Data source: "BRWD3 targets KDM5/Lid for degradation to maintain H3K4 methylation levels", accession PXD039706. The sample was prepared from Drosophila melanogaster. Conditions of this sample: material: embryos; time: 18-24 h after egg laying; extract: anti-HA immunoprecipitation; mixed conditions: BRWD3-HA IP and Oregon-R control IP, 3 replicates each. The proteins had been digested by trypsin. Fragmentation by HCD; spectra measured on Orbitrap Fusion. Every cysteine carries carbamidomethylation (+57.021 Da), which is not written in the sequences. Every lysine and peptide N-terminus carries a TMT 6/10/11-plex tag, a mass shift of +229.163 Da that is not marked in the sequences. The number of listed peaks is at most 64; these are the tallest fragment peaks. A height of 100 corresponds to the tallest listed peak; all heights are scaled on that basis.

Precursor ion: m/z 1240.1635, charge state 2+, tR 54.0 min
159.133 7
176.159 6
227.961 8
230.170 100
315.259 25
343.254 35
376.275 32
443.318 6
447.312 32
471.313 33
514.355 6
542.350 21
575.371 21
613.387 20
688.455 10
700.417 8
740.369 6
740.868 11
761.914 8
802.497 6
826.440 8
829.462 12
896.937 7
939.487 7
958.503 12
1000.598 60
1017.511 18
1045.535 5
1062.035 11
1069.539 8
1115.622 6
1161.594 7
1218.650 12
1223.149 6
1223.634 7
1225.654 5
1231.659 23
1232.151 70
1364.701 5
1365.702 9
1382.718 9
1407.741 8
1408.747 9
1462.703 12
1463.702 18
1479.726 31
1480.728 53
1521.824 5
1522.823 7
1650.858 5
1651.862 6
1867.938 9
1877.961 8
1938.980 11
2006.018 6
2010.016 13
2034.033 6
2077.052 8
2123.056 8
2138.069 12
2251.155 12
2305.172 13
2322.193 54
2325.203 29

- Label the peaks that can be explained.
  y1 +K (376.275), y2 +A (447.312), y3 +Q (575.371), y4 +L (688.455), y5 +N (802.497), y7 +PT (1000.598), y8 +D (1115.622), y11 +SYR (1521.824), y12 +E (1650.858), b1 +L (343.254), b2 +Q (471.313), b3 +A (542.350), b4 +A (613.387), b5 +S (700.417), b6 +E (829.462), b7 +E (958.503), b8 +S (1045.535), b10 +YR (1364.701), b11 +D (1479.726), b11^2+ (740.369), b11-NH3 (1462.703), a1 (315.259), a2 (443.318), a3 (514.355), parent-NH3^2+ (1231.659), whole tag (230.170), b11^2+ 13C (740.868), b10 13C (1365.702), b11-NH3 13C (1463.702), b11 13C (1480.728), y11 13C (1522.823), y12 13C (1651.862)

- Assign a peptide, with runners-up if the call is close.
  LQAASEESYRDPTNLQAK
Certainty: 0.99

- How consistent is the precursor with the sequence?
  The theoretical m/z is 1240.1633, which gives an error of +0.2 ppm.

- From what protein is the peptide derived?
  Spectrin alpha chain (alpha-Spec, P13395), residues 67 to 84.

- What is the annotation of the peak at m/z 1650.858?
  The signal at m/z 1650.858 is annotated y12: the last 12 residues (ESYRDPTNLQAK), charge 1+.

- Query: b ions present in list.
  b1, b2, b3, b4, b5, b6, b7, b8, b10 and b11.